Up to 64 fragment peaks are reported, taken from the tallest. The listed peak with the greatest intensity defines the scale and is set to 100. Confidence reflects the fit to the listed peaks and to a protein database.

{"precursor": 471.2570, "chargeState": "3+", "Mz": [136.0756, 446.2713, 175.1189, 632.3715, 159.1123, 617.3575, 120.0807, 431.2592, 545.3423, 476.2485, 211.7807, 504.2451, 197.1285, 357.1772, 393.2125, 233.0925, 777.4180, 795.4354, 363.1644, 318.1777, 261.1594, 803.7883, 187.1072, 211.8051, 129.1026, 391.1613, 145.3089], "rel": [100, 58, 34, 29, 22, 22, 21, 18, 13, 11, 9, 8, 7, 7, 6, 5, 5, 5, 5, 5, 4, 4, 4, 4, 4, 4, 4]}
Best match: IGADFLYSVGTLR
Probability: 0.99
Chemical formula: C65H102N16O19
Explained intensity: 78%
Bonds covered: 7 of 12
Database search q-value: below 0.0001
Neutral mass: 1410.749 Da
Order not shown by the fragments: I1-D4, G10-L12
Explained peaks:
175.1189  y1
446.2713  y4
545.3423  y5
632.3715  y6
795.4354  y7
357.1772  b4
504.2451  b5
777.4180  y7-H2O
476.2485  a5
159.1123  internal-SV-CO
187.1072  internal-SV
261.1594  internal-FL
391.1613  internal-GADF
120.0807  imm. F
136.0756  imm. Y

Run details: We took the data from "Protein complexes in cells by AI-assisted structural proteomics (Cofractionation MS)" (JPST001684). Biological source: Bacillus subtilis subsp. subtilis str. 168. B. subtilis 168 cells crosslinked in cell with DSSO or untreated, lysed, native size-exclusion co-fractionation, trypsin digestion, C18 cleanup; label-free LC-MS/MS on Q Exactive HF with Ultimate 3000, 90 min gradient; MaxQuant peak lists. Conditions of this sample: strain: 168. The protein sample was treated with trypsin for digestion.